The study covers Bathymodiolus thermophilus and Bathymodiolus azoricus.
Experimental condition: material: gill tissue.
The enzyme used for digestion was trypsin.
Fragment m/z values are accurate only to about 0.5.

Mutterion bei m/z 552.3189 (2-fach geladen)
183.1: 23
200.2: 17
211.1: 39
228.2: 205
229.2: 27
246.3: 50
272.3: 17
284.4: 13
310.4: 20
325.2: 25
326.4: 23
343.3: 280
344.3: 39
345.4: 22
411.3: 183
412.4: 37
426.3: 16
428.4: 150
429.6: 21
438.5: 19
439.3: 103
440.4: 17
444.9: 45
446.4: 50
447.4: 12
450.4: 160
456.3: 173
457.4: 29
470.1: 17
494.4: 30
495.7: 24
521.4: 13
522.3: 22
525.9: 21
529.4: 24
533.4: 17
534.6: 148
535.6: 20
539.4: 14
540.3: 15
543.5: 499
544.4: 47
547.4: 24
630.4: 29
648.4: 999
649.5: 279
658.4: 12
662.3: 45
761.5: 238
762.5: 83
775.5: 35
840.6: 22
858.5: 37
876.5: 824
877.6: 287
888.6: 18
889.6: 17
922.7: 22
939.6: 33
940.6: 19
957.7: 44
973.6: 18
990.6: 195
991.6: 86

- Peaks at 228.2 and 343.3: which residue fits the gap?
  The match is aspartate (D): gap 115.1, residue mass 115.0.

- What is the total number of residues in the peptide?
  It contains 10 residues.

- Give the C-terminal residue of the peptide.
  Lysine, symbol K.

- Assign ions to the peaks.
  246.3 y_2+ +VK, 446.4 y_4+ +TV, 547.4 y_5+ +T, 648.4 y_6+ +T, 761.5 y_7+ +I, 876.5 y_8+ +D, 990.6 y_9+ +N, 228.2 b_2+ +IN, 343.3 b_3+ +D, 456.3 b_4+ +I, 658.4 b_6+ +TT, 957.7 b_9+ +TVV, 211.1 b_2-NH3+, 325.2 b_3-H2O+, 439.3 b_4-NH3+, 539.4 b_5-H2O+, 840.6 b_8-H2O+, 939.6 b_9-H2O+, 428.4 y_4-H2O+ or a_4+, 543.5 precursor-H2O++, 440.4 b_4-NH3+ isotope, 447.4 y_4+ isotope, 457.4 b_4+ isotope, 649.5 y_6+ isotope, 762.5 y_7+ isotope, 877.6 y_8+ isotope, 991.6 y_9+ isotope

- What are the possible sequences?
  - INDITTTVVK - 99%

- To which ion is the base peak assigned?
  That's y_6+ at m/z 648.4, in other words the last 6 residues (TTTVVK), charge 1+.

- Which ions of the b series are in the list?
  b2, b3, b4, b6 and b9.

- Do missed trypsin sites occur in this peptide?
  No site was missed.

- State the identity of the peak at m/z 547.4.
  m/z: 547.4 | Ion: y_5+ | Description: the last 5 residues (TTVVK), charge 1+